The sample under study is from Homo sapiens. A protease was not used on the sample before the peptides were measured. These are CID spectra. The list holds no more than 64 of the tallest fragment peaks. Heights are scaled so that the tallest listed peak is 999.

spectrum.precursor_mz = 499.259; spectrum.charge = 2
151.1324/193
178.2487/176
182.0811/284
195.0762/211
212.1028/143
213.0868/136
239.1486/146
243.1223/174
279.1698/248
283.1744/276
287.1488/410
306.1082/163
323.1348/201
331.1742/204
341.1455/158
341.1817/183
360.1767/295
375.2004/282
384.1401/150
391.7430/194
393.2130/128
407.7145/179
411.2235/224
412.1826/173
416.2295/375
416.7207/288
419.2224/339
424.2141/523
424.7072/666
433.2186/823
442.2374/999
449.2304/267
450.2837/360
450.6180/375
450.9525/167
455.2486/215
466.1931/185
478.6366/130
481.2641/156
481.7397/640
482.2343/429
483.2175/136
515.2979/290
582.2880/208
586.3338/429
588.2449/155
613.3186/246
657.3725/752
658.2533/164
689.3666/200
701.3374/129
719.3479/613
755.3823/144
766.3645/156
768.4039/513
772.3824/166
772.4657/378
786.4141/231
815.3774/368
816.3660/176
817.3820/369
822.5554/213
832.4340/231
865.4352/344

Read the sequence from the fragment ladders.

A precursor at m/z 499.259 with charge 2+ means a neutral mass of 996.503 Da.

The y ions, taken from the C-terminus, build up from water plus a proton (19.018):
y2 279.1698: +260.1520 = a gap that could be F + L/I
y3 416.2295: +137.0597 = H
y4 515.2979: +99.0684 = V
y5 586.3338: +71.0359 = A
y6 657.3725: +71.0387 = A
y7 786.4141: +129.0416 = E
Subtract the last y ion from the whole peptide (MH+): 211.10 = a gap that could be N + P

b ladder, starting at 1.007 for a proton, read from the N-terminus:
b2 212.1028: +211.0955 = a gap that could be N + P
b3 341.1455: +129.0427 = E
b4 412.1826: +71.0371 = A
b5 483.2175: +71.0349 = A
b6 582.2880: +99.0705 = V
b7 719.3479: +137.0599 = H
b8 832.4340: +113.0861 = L/I
Interval from the last b ion to the full peptide (MH+ less H2O): 147.07 = F

Putting the steps together: [gap 211.0955]EAAVHLF. This is not a full sequence. Read L as L or I.

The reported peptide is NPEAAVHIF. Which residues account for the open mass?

- NP: calculated 211.096, observed 211.0955
Whole peptide: calculated 996.503 Da, measured 996.503.

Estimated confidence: confident
Fragment assignments: 279.17 y2 +IF | 416.23 y3 +H | 515.30 y4 +V | 586.33 y5 +A | 657.37 y6 +A | 786.41 y7 +E | 442.24 y8^2+ +P | 212.10 b2 +NP | 341.15 b3 +E | 412.18 b4 +A | 483.22 b5 +A | 582.29 b6 +V | 719.35 b7 +H | 360.18 b7^2+ | 832.43 b8 +I | 416.72 b8^2+ | 768.40 y7-H2O | 195.08 b2-NH3 | 323.13 b3-H2O | 466.19 b5-NH3 | 701.34 b7-H2O | 407.71 b8-H2O^2+